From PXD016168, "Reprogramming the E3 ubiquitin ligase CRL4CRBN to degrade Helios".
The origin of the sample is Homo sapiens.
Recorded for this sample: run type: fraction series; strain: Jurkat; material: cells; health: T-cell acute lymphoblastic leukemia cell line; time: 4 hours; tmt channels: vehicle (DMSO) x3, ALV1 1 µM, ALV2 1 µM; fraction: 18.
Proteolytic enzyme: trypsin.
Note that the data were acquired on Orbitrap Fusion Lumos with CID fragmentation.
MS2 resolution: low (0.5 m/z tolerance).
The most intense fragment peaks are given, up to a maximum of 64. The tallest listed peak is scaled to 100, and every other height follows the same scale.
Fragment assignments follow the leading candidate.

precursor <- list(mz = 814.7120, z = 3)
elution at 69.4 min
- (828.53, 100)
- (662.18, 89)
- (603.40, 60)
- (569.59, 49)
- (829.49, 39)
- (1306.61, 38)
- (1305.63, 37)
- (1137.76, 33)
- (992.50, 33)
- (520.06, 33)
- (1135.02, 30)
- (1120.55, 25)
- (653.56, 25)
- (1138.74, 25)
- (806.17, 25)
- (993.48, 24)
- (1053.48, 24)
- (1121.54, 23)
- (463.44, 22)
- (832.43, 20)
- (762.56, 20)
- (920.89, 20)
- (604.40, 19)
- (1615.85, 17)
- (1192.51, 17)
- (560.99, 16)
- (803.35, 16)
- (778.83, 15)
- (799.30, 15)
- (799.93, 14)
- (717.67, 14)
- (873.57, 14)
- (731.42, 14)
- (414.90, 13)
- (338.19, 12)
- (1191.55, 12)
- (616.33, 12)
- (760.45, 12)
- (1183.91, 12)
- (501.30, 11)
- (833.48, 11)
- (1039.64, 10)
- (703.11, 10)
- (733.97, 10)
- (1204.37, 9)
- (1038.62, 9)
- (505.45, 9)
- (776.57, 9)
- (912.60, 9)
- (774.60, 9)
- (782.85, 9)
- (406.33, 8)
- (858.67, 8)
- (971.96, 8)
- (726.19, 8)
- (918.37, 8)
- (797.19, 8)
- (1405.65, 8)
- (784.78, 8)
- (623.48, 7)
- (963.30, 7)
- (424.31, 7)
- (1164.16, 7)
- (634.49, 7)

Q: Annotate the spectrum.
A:
- 338.19: y2
- 501.30: y3
- 616.33: y4
- 731.42: y5
- 832.43: y6
- 992.50: y7
- 1120.55: y8
- 1191.55: y9
- 1305.63: y10
- 653.56: y10++
- 703.11: y11++
- 920.89: y15++
- 603.40: b4
- 828.53: b6
- 414.90: b6++
- 463.44: b7++
- 1038.62: b8
- 520.06: b8++
- 1137.76: b9
- 569.59: b9++
- 662.18: b11++
- 726.19: b12++
- 806.17: b13++
- 797.19: b13-H2O++
- 604.40: b4 M+1
- 829.49: b6 M+1
- 833.48: y6 M+1
- 993.48: y7 M+1
- 1138.74: b9 M+1
- 1306.61: y10 M+1

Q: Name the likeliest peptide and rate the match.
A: [TMT6plex]-DSGNPQPLVNAQC[Carbamidomethyl]TDDYYR (very high, 99%)

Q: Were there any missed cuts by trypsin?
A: None.

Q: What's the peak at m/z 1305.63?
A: Ion: y10. m/z: 1305.63. Corresponds to the last 10 residues (NAQCTDDYYR), charge 1+.

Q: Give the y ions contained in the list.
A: y2, y3, y4, y5, y6, y7, y8, y9, y10, y11 and y15.

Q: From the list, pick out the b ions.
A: b4, b6, b7, b8, b9, b11, b12 and b13.